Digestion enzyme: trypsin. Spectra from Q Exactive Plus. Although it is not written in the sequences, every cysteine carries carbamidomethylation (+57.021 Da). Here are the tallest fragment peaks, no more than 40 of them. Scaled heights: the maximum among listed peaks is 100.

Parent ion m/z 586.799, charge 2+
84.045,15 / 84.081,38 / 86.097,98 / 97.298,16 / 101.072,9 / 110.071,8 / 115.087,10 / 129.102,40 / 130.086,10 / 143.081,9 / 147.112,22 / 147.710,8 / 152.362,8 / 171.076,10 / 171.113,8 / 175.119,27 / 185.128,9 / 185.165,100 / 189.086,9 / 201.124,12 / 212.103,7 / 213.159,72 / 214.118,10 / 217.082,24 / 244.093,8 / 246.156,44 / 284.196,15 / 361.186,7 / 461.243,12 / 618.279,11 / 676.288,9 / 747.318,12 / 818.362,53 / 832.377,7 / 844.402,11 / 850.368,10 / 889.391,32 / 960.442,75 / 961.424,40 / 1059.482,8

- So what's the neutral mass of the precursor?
  By the relation M = (m/z − 1.00728) × 2, M is 1171.583 Da.

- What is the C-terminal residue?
  Arginine, symbol R.

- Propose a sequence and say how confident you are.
  LVAAAEQEDAR
Chance of being right: 99%

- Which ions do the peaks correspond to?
  84.045 [immonium E-H2O], 86.097 [immonium L/I], 101.072 [immonium Q], 115.087 [internal AA-CO], 143.081 [internal AA], 171.113 [internal VA], 175.119 [y1], 185.165 [a2], 213.159 [b2], 214.118 [internal AAA], 246.156 [y2], 284.196 [b3], 361.186 [y3], 618.279 [y5], 747.318 [y6], 818.362 [y7], 889.391 [y8], 960.442 [y9]

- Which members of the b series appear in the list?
  b2 and b3.

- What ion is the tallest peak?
  Ion: a2. m/z: 185.165. Corresponds to the first 2 residues (LV), charge 1+, minus CO.

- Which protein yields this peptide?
  Pantoate-beta-alanine ligase (TGGT1_265870B, S7VW35), residues 48 to 58.

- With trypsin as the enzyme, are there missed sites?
  None present.